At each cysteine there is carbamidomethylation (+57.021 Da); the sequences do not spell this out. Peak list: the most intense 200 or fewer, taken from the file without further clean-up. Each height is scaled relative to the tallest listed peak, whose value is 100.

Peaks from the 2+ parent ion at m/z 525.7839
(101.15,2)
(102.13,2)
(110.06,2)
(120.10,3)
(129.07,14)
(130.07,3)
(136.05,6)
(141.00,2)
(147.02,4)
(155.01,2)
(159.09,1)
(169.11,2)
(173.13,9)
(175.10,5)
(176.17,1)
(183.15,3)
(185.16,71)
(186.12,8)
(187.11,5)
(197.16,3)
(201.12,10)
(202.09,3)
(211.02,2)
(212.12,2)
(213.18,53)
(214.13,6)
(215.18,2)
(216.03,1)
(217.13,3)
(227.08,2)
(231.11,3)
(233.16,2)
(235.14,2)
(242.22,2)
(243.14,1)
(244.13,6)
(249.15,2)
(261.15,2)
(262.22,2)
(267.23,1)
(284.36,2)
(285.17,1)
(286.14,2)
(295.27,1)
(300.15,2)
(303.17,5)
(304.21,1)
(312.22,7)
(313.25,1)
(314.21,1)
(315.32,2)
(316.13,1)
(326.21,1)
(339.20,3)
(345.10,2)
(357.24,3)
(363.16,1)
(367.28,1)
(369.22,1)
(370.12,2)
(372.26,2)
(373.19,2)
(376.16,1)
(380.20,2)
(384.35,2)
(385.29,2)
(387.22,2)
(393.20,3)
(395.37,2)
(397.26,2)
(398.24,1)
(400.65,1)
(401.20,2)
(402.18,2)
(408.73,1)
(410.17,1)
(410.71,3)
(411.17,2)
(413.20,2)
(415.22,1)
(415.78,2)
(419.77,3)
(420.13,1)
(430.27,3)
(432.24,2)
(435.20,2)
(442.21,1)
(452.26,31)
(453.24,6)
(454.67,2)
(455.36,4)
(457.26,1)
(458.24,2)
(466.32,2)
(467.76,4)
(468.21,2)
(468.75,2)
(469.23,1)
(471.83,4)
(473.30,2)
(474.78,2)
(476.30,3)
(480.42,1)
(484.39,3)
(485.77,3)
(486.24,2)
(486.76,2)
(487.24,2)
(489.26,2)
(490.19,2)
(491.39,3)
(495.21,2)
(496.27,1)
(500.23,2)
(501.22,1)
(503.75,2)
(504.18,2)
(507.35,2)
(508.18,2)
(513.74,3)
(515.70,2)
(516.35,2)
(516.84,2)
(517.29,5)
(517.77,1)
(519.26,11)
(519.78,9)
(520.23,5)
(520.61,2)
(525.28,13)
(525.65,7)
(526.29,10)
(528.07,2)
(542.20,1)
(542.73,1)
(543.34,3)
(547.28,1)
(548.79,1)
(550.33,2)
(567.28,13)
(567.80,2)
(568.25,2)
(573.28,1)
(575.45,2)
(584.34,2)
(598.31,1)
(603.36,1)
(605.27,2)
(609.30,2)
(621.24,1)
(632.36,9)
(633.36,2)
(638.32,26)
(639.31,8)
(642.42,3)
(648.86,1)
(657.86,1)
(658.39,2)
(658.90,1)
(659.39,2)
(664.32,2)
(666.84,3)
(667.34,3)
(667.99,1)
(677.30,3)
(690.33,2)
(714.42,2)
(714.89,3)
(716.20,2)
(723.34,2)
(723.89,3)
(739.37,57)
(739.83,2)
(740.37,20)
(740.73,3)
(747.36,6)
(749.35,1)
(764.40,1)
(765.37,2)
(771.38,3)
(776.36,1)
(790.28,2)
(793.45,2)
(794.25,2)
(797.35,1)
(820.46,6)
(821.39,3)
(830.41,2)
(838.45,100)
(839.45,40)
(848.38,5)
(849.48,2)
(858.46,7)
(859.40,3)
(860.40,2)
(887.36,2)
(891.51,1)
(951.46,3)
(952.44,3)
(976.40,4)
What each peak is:
m/z 136.05: immonium Y
m/z 175.10: y1
m/z 185.16: a2
m/z 213.18: b2
m/z 312.22: b3
m/z 435.20: y4-17
m/z 452.26: y4
m/z 453.24: y4 13C
m/z 484.39: b5
m/z 567.28: y5
m/z 638.32: y6
m/z 639.31: y6 13C
m/z 739.37: y7
m/z 820.46: y8-18
m/z 838.45: y8
m/z 839.45: y8 13C
m/z 858.46: b9-18
m/z 859.40: b9-18 13C
m/z 951.46: y9
Best hit: VIVTADGGYR (confident, 99%)
PTMs: none
Intensity explained: 48%
Bond coverage: 7 of 9
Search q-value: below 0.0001
Protein match: Acetate--CoA ligase (Nmar_0701, A9A4A8)
Order taken from the database: G7-Y9

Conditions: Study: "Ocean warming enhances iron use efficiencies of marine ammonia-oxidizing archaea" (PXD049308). The sample was obtained from Nitrosopumilus maritimus SCM1. The study asks how growth temperature and iron availability interact to shape iron requirements and iron use efficiency in the marine ammonia-oxidizing archaeon Nitrosopumilus maritimus SCM1. Cultures were grown at 23, 27 and 32 °C under low-iron (250 nM) and high-iron (1.25 µM) conditions, and whole-cell proteomes were compared. Recorded for this sample: strain: SCM1; material: whole cells; medium: trace metal clean medium with 1 mM ammonia. The proteins were cleaved with trypsin. MS used: Orbitrap Fusion. Fragments were measured at unit resolution, so match them within 0.5 m/z.